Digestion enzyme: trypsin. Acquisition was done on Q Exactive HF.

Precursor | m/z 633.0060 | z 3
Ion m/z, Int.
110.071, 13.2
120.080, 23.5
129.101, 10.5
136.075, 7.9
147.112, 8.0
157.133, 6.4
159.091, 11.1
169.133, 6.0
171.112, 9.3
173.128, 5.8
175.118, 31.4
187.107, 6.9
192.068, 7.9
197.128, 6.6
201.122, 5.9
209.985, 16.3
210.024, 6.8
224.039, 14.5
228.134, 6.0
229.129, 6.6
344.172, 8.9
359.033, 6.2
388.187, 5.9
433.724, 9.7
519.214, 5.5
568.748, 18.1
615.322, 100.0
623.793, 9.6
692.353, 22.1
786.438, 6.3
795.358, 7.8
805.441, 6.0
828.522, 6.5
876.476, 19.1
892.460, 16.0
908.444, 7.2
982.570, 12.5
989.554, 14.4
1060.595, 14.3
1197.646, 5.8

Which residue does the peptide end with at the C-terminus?
The residue is arginine (R).

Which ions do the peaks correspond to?
y1 +R (175.118), y6 (692.353), y7 +I (805.441), y8 +A (876.476), y9 +I (989.554), y10 +A (1060.595), y11 +H (1197.646), y17(2+) (892.460), b2 +LG (171.112), b3 +G (228.134), b9 (908.444), Imm-H (110.071)

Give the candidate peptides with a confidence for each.
LGGETLEHAIAISETSIR
Certainty: 0.99
Not ruled out: -

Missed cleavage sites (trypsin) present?
None were missed.

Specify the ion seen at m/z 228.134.
The peak at m/z 228.134 belongs to b3, i.e. the first 3 residues (LGG), charge 1+.

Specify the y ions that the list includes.
y1, y6, y7, y8, y9, y10, y11 and y17.

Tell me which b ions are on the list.
b2, b3 and b9.